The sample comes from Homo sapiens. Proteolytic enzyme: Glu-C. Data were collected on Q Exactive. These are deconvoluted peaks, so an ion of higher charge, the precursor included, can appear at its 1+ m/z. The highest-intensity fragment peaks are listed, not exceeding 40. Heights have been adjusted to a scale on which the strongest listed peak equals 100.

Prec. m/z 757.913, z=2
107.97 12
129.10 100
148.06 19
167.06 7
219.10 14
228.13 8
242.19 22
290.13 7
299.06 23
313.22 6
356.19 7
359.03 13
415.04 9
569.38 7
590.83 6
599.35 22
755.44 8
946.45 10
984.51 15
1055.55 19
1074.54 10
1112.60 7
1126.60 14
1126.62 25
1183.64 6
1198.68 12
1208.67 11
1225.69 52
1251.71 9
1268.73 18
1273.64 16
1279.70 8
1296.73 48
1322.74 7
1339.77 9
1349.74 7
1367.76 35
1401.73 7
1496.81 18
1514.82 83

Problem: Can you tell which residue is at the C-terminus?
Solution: E, glutamate.

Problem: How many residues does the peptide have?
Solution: 14 residues in total.

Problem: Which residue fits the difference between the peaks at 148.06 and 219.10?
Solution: For a gap of 71.04, the match is alanine (A), with residue mass 71.04.

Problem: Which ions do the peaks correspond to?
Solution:
m/z 148.06: y1 +E
m/z 219.10: y2 +A
m/z 290.13: y3 +A
m/z 946.45: y9
m/z 1074.54: y10 +K
m/z 1273.64: y12 +AQ
m/z 1401.73: y13 +K
m/z 242.19: b2 +LK
m/z 313.22: b3 +A
m/z 569.38: b5 +QK
m/z 755.44: b7 +AD
m/z 1126.62: b10 +KNE
m/z 1225.69: b11 +V
m/z 1296.73: b12 +A
m/z 1367.76: b13 +A
m/z 1208.67: b11-NH3
m/z 1279.70: b12-NH3
m/z 1349.74: b13-H2O
m/z 1268.73: a12
m/z 1339.77: a13
m/z 1514.82: p

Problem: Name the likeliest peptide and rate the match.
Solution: LKAQKADKNEVAAE
Conf.: 0.99

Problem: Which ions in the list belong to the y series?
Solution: y1, y2, y3, y9, y10, y12 and y13.